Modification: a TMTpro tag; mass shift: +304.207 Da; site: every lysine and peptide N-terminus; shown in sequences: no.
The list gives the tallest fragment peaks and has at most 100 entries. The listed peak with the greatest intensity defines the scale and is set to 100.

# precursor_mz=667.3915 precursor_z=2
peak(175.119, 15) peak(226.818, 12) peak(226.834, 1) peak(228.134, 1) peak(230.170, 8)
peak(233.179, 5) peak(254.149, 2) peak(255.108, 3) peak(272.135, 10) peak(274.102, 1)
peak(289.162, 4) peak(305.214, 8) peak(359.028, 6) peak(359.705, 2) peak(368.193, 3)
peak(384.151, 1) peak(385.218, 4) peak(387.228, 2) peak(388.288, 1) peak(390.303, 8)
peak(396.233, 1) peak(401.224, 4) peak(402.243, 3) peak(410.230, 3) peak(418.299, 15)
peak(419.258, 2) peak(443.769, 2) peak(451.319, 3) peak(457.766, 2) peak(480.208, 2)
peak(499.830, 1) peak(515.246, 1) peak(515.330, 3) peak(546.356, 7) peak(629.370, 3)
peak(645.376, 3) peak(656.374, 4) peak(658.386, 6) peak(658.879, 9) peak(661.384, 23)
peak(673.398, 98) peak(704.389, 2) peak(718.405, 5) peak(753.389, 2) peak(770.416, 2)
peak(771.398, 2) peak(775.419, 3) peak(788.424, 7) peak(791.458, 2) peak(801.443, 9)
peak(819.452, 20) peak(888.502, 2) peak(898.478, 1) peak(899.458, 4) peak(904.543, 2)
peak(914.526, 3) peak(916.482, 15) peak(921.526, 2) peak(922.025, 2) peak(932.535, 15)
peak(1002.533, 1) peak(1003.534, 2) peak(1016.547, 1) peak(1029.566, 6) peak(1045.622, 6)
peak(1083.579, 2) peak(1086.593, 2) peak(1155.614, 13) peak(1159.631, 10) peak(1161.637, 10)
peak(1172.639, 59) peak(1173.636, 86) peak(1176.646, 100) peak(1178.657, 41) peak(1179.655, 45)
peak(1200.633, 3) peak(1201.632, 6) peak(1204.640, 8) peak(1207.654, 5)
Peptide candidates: {"LQDGTLLNR": "99%"}
Modifications: only the fixed ones
Formula: C51[13C]7H101N15[15N]2O18
Precursor mass error: -0.1 ppm
Bonds covered: 8 of 8
Precursor neutral mass: 1332.768 Da
Order taken from the database: none
Annotation: 175.119 y1, 272.135 y2-NH3, 274.102 int. DGT, 289.162 y2, 305.214 intact tag, 385.218 y3-NH3, 390.303 a1, 402.243 y3, 418.299 b1, 515.330 y4, 546.356 b2, 656.374 y6-NH3, 658.386 p-H2O 2+, 658.879 p-NH3 2+, 661.384 b3, 673.398 y6, 718.405 b4, 770.416 y7-H2O, 771.398 y7-NH3, 788.424 y7, 791.458 a5, 801.443 b5-H2O, 819.452 b5, 898.478 y8-H2O, 899.458 y8-NH3, 904.543 a6, 914.526 b6-H2O, 916.482 y8, 932.535 b6, 1045.622 b7

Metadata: The digestion used trypsin. Instrument used: Orbitrap Fusion Lumos.